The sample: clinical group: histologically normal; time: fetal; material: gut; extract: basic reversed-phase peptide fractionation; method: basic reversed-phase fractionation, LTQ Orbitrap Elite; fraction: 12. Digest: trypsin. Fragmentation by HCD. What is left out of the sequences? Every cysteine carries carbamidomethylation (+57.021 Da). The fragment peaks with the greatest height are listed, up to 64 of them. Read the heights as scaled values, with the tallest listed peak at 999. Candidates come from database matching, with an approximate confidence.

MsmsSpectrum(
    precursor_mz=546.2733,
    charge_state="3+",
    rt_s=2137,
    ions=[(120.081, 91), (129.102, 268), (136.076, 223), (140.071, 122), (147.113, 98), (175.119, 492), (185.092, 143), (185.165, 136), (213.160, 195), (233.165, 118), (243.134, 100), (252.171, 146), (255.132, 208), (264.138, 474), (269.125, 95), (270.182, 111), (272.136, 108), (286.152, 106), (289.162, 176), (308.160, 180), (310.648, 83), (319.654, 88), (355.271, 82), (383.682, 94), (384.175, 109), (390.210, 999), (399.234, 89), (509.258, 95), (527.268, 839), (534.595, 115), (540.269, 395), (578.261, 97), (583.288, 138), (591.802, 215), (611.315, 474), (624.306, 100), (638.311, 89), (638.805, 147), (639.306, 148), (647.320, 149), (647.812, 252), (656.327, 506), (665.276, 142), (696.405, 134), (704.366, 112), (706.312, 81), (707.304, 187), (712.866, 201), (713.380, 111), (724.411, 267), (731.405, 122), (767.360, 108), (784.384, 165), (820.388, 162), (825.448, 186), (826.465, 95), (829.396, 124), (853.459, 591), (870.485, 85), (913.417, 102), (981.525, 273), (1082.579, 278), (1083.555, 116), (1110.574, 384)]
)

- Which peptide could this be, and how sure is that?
  1. [Gln->pyro-Glu]-QTIERLEQEHTNR - very high

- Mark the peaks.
  y1 at 175.119, y2 at 289.162, y3 at 390.210, y4 at 527.268, y4(2+) at 264.138, y7 at 913.417, y9(2+) at 591.802, y10(2+) at 656.327, y11(2+) at 712.866, b5 at 611.315, b10(2+) at 624.306, y2-NH3 at 272.136, y4-H2O at 509.258, y4-H2O(2+) at 255.132, y5-H2O(2+) at 319.654, y6-H2O(2+) at 383.682, y6-NH3(2+) at 384.175, y9-NH3(2+) at 583.288, y10-H2O(2+) at 647.320, y10-NH3(2+) at 647.812, b3-H2O at 308.160, a2 at 185.092, precursor-H2O(3+) at 540.269, int. IE at 243.134, int. ER at 286.152, int. IER at 399.234